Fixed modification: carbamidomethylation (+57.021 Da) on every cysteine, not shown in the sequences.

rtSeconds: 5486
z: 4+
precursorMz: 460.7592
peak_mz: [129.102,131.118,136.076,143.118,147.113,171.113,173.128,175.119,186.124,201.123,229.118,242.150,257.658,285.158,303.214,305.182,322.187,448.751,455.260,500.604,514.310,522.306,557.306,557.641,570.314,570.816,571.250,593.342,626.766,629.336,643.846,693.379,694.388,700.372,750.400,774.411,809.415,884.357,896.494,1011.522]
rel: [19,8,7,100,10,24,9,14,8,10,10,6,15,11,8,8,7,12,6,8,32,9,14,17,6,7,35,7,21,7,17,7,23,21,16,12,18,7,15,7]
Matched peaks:
  175.119 y1 +R
  303.214 y2 +K
  514.310 y4 +PN
  257.658 y4++
  629.336 y5 +D
  700.372 y6 +A
  896.494 y8 +PV
  448.751 y8++
  1011.522 y9 +D
  570.314 y10++ +K
  643.846 y11++ +F
  693.379 y12++ +V
  750.400 y13++ +N
  500.604 y13+++
  557.306 y15+++ +GI
  171.113 b2 +GL
  455.260 b5 +GIN
  143.118 a2
  285.158 internal-GIN
  557.641 y15+++ isotope
  570.816 y10++ isotope
Interpretation: GLGINVFKDPVADPNKR
Posterior probability: 0.99
Alternative assignments: nothing close
Mods: none
Share of listed intensity explained: 61%
Precursor neutral mass: 1839.008 Da
Order not shown by the fragments: G1-L2, G3-I4, P10-V11, P14-N15

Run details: Taxonomy: Homo sapiens. The sample: material: glioblastoma cell line cells. Dissociation method: HCD.